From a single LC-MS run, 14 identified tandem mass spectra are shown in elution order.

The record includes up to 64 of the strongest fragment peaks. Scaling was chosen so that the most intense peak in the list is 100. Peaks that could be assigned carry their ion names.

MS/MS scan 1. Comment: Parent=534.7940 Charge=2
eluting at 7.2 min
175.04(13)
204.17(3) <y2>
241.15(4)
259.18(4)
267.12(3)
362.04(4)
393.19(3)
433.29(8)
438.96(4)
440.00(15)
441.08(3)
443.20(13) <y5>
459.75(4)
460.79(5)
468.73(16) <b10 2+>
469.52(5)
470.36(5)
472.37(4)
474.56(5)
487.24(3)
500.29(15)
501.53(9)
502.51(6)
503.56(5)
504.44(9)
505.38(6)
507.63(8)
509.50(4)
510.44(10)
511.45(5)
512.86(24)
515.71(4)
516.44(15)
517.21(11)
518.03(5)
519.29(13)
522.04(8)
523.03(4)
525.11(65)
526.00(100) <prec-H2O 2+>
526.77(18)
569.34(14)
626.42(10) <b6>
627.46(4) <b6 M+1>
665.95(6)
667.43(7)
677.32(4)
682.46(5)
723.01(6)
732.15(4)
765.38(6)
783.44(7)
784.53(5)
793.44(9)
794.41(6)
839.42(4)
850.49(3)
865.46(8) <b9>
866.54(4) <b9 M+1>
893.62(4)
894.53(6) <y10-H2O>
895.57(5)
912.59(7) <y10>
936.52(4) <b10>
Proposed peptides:
1. RPASTLPAAAN, probability 95%
Elemental formula: C45H77N15O15; Matched intensity: 29%; Observed mass: 1067.573 Da; Residues the ladder does not order: P2-L6, P7-A9

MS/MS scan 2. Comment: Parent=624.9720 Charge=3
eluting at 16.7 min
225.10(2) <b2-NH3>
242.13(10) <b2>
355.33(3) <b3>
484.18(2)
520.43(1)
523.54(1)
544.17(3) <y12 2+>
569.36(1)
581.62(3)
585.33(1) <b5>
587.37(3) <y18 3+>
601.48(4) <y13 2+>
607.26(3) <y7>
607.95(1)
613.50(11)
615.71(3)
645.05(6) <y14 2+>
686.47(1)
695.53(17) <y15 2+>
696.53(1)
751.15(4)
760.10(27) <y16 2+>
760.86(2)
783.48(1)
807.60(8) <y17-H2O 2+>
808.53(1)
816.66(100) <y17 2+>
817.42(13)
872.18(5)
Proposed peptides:
1. LQLETSDGTLAHSGSGGSR, probability 90%
Elemental formula: C75H125N25O31; Matched intensity: 78%; Observed mass: 1871.894 Da; Residues the ladder does not order: G8-H12, S13-R19

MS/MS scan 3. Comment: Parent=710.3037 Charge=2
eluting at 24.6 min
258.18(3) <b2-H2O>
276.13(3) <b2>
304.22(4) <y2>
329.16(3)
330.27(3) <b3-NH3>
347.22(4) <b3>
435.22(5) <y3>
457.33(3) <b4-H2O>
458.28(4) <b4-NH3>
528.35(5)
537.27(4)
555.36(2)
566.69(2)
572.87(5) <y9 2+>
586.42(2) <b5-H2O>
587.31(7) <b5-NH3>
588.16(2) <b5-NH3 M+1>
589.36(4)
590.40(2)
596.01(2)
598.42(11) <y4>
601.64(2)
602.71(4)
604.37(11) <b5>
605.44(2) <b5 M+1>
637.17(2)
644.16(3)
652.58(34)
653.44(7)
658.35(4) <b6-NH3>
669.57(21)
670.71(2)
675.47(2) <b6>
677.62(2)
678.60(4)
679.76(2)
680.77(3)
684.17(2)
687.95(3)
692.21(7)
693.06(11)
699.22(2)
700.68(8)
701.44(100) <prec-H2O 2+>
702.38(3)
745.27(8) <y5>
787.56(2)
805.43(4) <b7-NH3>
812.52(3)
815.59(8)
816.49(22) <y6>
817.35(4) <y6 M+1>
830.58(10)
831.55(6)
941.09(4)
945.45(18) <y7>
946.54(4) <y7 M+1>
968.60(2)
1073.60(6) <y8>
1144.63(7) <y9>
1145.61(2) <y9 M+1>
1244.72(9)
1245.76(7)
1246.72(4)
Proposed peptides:
1. QFAQEAM(ox)YMER, probability 99%
Elemental formula: C60H90N16O20S2; Matched intensity: 56%; Observed mass: 1418.593 Da; Residues the ladder does not order: Q1-F2, E10-R11

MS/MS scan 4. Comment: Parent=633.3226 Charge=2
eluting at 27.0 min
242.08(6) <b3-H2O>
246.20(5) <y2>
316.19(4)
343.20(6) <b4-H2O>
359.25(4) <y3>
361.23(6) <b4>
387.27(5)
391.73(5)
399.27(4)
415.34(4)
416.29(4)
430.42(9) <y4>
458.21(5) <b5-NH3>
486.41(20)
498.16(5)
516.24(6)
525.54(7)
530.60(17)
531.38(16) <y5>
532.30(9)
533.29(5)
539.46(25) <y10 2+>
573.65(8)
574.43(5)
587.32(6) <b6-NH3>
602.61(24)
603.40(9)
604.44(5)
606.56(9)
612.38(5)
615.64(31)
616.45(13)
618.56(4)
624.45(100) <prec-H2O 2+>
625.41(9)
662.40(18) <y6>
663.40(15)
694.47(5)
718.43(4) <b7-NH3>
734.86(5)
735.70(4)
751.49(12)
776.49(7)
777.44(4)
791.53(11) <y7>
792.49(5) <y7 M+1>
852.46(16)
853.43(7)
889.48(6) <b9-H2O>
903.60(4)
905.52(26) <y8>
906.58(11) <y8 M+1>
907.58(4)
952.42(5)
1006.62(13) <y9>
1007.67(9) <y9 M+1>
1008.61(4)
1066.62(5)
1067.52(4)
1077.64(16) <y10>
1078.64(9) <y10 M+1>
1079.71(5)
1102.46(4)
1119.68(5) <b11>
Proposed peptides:
1. TSATNEMTALVK, probability 99%
Elemental formula: C52H92N14O20S; Matched intensity: 49%; Observed mass: 1264.631 Da; Residues the ladder does not order: T1-S2

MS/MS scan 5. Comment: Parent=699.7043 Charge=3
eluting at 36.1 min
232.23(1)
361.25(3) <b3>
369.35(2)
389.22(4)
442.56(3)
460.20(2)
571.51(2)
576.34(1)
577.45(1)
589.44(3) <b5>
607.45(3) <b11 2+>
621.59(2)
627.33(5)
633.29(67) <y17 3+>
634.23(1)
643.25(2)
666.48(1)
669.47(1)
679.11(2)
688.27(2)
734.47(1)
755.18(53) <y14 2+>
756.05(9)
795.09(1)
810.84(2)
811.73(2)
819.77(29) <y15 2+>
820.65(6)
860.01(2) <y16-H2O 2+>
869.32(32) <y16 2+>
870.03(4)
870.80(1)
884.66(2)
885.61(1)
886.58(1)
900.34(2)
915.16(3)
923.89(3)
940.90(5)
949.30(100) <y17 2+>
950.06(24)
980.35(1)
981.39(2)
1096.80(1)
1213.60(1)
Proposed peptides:
1. TVC(cam)VEPGSNRLPEALVVEK, probability 90%
Elemental formula: C90H153N25O30S; Matched intensity: 73%; Observed mass: 2096.091 Da; Residues the ladder does not order: T1-V2, P6-L11, P12-K19

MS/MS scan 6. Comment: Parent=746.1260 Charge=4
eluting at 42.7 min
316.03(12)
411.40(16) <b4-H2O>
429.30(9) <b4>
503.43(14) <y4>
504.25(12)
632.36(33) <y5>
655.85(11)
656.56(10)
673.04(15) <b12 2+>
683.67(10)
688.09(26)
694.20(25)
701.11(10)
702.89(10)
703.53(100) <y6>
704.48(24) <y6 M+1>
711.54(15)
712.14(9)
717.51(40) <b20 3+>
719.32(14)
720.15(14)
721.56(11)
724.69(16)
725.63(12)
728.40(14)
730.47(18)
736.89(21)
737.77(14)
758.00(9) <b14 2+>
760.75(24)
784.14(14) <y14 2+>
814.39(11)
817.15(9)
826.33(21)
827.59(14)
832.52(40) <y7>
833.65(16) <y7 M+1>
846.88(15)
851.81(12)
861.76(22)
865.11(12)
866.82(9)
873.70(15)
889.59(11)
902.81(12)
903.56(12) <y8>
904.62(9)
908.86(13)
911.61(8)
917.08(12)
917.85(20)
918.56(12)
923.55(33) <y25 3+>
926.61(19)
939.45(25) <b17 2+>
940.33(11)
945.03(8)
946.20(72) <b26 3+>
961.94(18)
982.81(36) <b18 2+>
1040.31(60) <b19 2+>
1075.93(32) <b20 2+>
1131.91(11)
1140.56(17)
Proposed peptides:
1. VDTLPVERPLSHAVTFNSDAEAEDQLK, probability 99%
Elemental formula: C129H205N35O46; Matched intensity: 49%; Observed mass: 2980.475 Da; Residues the ladder does not order: V1-D2, T3-L4, P5-H12, T15-N17, D24-L26

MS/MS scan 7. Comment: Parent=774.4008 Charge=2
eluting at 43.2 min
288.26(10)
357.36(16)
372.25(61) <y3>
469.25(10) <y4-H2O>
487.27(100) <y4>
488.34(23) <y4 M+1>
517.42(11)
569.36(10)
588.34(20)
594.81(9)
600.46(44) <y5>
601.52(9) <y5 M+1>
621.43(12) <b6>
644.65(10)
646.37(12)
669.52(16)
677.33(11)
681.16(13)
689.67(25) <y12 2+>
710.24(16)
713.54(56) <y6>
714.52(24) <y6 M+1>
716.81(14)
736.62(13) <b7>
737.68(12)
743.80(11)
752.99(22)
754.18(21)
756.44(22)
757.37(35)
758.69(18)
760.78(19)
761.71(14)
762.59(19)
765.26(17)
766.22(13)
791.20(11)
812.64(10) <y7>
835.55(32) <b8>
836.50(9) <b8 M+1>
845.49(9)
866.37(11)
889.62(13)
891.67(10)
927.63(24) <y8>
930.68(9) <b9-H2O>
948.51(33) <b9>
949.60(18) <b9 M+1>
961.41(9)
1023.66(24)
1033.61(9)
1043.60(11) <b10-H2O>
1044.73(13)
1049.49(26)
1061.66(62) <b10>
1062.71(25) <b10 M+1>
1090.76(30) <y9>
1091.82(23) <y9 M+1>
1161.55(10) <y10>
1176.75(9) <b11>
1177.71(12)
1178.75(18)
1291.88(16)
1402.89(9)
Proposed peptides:
1. AVSEAYDVLIDPQK, probability 99%
Elemental formula: C69H110N16O24; Matched intensity: 54%; Observed mass: 1546.787 Da; Residues the ladder does not order: A1-V2, S3-E4, P12-K14

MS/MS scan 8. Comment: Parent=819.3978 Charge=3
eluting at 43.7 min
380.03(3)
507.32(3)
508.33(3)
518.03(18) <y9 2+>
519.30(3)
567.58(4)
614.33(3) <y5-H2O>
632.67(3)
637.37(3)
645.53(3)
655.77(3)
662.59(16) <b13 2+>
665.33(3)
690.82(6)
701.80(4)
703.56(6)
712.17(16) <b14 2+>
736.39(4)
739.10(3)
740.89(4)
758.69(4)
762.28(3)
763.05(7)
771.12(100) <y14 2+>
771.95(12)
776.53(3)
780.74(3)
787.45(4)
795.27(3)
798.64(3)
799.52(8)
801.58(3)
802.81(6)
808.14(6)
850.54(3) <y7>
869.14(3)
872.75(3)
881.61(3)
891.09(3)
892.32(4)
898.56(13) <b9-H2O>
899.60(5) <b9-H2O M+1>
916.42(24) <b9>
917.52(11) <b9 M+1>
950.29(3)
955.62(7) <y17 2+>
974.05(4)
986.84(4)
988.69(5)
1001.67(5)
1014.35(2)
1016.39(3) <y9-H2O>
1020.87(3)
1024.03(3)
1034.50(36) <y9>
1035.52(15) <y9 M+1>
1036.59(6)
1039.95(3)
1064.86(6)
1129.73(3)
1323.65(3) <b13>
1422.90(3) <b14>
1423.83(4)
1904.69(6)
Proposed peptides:
1. GTPYGAQQLPPNVVPSSMEEAQR, probability 90%
Elemental formula: C105H166N30O36S; Matched intensity: 59%; Observed mass: 2455.172 Da; Residues the ladder does not order: G1-A6, Q7-L9, P10-V13, P15-S16, S17-R23

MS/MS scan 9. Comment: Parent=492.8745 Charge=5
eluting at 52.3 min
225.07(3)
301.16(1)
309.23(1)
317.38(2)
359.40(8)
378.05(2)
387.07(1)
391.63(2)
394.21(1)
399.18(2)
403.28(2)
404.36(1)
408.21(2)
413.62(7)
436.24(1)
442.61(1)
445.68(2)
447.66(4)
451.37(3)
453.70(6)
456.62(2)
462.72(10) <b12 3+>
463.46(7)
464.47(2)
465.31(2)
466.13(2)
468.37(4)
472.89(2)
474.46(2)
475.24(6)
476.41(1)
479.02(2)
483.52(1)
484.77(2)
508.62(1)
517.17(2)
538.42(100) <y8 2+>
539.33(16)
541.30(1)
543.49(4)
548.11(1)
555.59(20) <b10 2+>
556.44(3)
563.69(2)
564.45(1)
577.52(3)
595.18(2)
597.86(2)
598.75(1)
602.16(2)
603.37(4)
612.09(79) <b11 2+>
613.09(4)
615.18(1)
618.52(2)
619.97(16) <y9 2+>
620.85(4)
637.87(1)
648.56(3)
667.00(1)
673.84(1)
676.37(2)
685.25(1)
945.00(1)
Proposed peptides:
1. GKVPHSLIYNIYPYLEEIRR, probability 90%
Elemental formula: C115H178N30O30; Matched intensity: 59%; Observed mass: 2459.336 Da; Residues the ladder does not order: G1-N10, P13-R20

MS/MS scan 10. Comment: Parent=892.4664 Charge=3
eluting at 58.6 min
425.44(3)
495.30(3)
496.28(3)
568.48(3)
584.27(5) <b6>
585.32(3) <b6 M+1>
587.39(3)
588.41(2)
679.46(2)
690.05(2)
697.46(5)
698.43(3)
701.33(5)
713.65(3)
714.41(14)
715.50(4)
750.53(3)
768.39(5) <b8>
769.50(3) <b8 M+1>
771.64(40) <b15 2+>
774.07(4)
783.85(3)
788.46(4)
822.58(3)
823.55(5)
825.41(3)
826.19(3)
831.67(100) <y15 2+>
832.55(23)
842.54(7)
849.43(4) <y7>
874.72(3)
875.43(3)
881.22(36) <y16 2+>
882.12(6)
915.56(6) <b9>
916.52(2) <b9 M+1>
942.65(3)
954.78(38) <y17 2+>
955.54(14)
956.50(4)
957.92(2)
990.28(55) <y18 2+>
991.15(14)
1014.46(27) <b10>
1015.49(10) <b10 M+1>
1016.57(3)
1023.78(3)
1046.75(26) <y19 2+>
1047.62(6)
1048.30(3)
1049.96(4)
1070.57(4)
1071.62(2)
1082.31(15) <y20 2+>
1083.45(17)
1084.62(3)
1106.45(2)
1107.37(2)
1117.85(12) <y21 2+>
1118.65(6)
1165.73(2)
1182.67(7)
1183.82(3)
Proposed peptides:
1. EALQAALAM(ox)VPPGFEVADVPRPPQR, probability 90%
Elemental formula: C119H191N33O35S; Matched intensity: 63%; Observed mass: 2674.377 Da; Residues the ladder does not order: E1-Q4, P11-E15, V16-D18, V19-R25

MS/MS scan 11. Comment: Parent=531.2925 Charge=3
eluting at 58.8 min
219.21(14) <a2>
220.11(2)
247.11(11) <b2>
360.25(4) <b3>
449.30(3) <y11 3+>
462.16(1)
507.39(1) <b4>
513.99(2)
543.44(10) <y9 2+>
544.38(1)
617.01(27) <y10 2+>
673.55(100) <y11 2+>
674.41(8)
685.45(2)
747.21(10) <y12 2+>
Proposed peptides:
1. VFLFYAIDHITPR, probability 90%
Elemental formula: C78H114N18O18; Matched intensity: 92%; Observed mass: 1590.856 Da; Residues the ladder does not order: Y5-R13

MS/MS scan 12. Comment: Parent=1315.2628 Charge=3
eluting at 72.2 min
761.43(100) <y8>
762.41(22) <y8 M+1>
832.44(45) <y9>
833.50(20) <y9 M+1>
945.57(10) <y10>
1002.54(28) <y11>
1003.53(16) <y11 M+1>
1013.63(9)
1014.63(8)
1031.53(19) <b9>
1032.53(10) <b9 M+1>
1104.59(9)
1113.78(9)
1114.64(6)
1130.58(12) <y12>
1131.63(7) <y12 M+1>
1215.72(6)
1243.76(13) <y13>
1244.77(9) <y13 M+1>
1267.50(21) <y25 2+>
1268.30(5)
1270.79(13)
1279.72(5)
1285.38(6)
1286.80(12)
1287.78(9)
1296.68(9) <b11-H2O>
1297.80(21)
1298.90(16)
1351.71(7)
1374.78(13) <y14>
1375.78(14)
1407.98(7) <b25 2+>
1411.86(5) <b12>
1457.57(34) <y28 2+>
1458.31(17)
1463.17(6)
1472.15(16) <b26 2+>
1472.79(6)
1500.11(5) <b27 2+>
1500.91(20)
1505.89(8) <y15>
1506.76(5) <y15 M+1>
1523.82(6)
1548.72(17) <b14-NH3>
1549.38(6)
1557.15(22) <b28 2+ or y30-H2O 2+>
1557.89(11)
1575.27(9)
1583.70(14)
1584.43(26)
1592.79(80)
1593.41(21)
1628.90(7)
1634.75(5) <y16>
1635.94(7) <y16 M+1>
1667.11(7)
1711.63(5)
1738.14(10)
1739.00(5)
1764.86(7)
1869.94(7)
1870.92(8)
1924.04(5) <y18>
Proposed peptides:
1. FHDLVSNSMPWPPGTAPVSC(cam)EEMMLQGLAPGTC(cam)GGGR, probability 90%
Elemental formula: C168H259N47O53S5; Matched intensity: 53%; Observed mass: 3942.767 Da; Residues the ladder does not order: F1-M9, P10-P12, P13-S19, C20-E21, P30-R37

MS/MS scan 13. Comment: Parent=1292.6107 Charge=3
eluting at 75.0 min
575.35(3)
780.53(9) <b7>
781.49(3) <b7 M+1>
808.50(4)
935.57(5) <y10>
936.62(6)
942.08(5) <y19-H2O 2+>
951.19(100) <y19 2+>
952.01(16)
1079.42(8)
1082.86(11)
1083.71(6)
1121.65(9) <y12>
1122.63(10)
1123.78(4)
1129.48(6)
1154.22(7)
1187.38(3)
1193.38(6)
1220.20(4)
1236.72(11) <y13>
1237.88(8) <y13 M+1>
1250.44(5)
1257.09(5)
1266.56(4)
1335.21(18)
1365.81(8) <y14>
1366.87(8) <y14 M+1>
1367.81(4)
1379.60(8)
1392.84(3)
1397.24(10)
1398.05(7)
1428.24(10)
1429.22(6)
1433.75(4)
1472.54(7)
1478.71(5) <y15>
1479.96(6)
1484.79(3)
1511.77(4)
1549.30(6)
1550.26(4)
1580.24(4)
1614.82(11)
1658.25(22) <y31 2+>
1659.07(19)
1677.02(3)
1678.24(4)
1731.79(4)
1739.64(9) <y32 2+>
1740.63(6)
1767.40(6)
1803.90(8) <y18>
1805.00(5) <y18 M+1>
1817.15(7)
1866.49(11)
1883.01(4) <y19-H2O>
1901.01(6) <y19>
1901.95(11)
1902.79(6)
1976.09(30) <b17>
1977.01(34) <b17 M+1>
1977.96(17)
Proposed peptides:
1. AEVVYSMNQWGLLEHAFPPEVIEDGEGC(cam)STGGAVVK, probability 90%
Elemental formula: C171H259N43O56S2; Matched intensity: 48%; Observed mass: 3874.810 Da; Residues the ladder does not order: A1-V4, S6-M7, N8-F17, P19-V21, G25-E26, G27-K36

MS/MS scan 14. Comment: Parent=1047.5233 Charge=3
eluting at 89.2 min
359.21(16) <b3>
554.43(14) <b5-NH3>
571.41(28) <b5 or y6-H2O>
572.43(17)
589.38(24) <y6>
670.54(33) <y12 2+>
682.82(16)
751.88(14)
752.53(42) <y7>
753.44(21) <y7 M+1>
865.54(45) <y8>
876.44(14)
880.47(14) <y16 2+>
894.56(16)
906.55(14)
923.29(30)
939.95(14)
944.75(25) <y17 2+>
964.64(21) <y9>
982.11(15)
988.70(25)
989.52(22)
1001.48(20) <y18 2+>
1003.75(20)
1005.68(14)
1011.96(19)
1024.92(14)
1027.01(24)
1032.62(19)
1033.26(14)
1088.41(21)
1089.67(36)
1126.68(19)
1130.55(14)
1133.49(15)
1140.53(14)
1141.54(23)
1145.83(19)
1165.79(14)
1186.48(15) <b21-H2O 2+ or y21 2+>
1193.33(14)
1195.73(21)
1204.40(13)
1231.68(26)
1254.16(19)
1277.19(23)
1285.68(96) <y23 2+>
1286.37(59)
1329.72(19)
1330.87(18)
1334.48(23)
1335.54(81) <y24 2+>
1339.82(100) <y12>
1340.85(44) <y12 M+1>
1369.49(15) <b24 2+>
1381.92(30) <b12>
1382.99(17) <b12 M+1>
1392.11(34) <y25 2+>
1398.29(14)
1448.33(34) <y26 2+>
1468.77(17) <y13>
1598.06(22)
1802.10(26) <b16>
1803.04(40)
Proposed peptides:
1. NMLIVPTLEELQSFGEPDYVIYNAGEAK, probability 99%
Elemental formula: C142H218N32O46S; Matched intensity: 50%; Observed mass: 3139.548 Da; Residues the ladder does not order: N1-M2, P6-E10, S13-G15, P17-Y19, N23-A24, G25-K28

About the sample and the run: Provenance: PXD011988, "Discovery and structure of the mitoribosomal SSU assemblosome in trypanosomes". The sample comes from Trypanosoma brucei brucei TREU927. Affinity-purified small subunit assembly intermediate of the Trypanosoma brucei mitochondrial ribosome was analysed by LC-MS/MS to inventory mitoribosomal proteins and maturation factors. The inventory supported a cryo-EM structure. No comparison groups are designed. Reduction (TCEP), alkylation (iodoacetamide), Lys-C and trypsin digestion, Sep-Pak tC18 cleanup; LC-MS/MS on LTQ Orbitrap Elite, 120,000 resolution MS1, ion trap fragmentation. Sample details: strain: TREU927; material: affinity-purified mitoribosomal small subunit assembly intermediate. The peptides result from digestion with trypsin. Instrument | LTQ Orbitrap Elite. Fragment masses are of low resolution, good to about 0.5 m/z.